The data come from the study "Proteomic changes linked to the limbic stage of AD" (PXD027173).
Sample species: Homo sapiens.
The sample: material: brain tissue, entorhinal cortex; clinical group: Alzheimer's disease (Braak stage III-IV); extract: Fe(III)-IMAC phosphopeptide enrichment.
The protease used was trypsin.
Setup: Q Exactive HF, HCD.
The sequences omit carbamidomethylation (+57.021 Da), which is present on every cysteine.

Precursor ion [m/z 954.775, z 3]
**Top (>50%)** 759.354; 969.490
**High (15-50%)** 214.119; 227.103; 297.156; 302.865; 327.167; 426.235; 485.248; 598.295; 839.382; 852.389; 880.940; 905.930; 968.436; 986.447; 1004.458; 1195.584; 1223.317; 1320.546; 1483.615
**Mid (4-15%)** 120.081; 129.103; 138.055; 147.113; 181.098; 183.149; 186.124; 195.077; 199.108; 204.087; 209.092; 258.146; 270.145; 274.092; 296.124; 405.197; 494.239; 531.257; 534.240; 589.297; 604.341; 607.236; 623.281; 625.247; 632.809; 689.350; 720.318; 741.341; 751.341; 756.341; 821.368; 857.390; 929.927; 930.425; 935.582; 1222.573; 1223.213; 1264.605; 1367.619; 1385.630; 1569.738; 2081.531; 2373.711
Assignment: EPEEGTLTFPAQSLS(ph)PEPLPQEEEK
P(correct): 98%
PTMs: phosphorylation on S15
Calculated monoisotopic mass: 2861.2896 Da
Share of listed intensity explained: 53%
Cleavages seen: 10 of 24
Precursor neutral mass: 2861.303 Da
Peaks accounted for: immonium F at 120.08, y1-H2O at 129.10, y1 at 147.11, a2 at 199.11, b2-H2O at 209.09, b2 at 227.10, y2-H2O at 258.15, PAQ internal at 297.16, y3 at 405.20, y8++ at 485.25, y4 at 534.24, y10++ at 598.30, b6-H2O at 625.25, y11-H3PO4++ at 632.81, y12-H3PO4++ at 689.35, y6-H2O at 741.34, b7 at 756.34, y6 at 759.35, b8-H2O at 839.38, b8 at 857.39, y16-H3PO4++ at 880.94, y16++ at 929.93, y16++ M+1 at 930.43, y8 at 969.49, b9-H2O at 986.45, b9 at 1004.46, y10 at 1195.58, y11-H3PO4 at 1264.61, b15-H3PO4 at 1569.74